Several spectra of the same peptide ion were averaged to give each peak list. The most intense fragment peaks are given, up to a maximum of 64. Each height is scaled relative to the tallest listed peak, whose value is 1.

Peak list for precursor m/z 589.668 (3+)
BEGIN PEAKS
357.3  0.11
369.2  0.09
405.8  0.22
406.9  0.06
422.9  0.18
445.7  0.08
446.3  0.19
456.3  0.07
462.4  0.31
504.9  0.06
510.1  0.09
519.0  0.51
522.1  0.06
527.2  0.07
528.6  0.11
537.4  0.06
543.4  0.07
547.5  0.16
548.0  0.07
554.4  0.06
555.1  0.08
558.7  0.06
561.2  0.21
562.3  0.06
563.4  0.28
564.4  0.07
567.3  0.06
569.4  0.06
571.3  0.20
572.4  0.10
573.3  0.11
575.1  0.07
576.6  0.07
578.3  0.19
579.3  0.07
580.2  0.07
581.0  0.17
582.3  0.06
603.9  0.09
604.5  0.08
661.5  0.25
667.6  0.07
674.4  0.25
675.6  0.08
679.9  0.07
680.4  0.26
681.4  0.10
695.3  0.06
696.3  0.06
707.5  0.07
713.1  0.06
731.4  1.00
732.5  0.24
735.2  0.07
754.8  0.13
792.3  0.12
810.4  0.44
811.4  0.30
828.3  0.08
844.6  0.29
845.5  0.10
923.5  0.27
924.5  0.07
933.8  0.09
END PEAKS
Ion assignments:
y4: 446.3
y5: 561.2
y6: 674.4
y7: 731.4
y8: 844.6
y8^2: 422.9
b3: 357.3
b7: 810.4
b7^2: 405.8
b8: 923.5
b8^2: 462.4
b9^2: 519.0
b10^2: 547.5
b11^2: 603.9
b12^2: 661.5
y5 13C: 562.3
y6 13C: 675.6
y7 13C: 732.5
b7 13C: 811.4
y8 13C: 845.5
b8 13C: 924.5
Suggested sequence: DIKPENILLGIDGEIK
Conf.: 99%
Elemental formula: C79H135N19O26
Explained intensity: 57%
Protein: Aurora kinase (ark1, O59790)
Protein positions: 212-227

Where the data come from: The biological source of the sample is Schizosaccharomyces pombe. Precursor fragmentation: CID. Expect fragment mass errors of up to 0.5 m/z.